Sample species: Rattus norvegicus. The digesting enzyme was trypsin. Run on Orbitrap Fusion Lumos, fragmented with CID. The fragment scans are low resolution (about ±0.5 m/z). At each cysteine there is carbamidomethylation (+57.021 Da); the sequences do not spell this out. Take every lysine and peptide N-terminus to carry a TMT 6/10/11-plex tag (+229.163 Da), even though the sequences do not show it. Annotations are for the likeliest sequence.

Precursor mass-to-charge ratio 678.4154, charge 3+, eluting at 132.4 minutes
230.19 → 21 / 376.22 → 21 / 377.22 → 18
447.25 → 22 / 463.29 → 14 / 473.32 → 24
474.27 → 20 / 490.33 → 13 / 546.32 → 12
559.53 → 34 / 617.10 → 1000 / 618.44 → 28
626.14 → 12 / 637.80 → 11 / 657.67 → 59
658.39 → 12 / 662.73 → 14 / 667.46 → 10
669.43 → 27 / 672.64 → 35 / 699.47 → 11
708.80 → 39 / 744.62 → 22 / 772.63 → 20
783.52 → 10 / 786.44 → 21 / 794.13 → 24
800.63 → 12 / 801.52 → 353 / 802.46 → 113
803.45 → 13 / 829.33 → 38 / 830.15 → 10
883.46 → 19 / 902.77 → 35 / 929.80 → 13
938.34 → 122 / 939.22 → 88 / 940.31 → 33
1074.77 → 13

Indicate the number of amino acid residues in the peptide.
It has 13 residues.

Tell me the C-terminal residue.
K = lysine.

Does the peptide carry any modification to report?
None.

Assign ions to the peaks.
617.10 (b7++); 801.52 (y6); 802.46 (y6 isotope); 559.53 (b6++); 618.44 (b3); 794.13 (b11++); 744.62 (b10++); 447.25 (y2); 376.22 (y1); 490.33 (b2)

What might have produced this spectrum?
  FLQAAKDPSAVAK (99%)

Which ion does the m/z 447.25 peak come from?
Peak at m/z 447.25, assigned y2: the last 2 residues (AK), charge 1+.

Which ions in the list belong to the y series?
y1, y2 and y6.

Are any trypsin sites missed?
n = 1; after K6.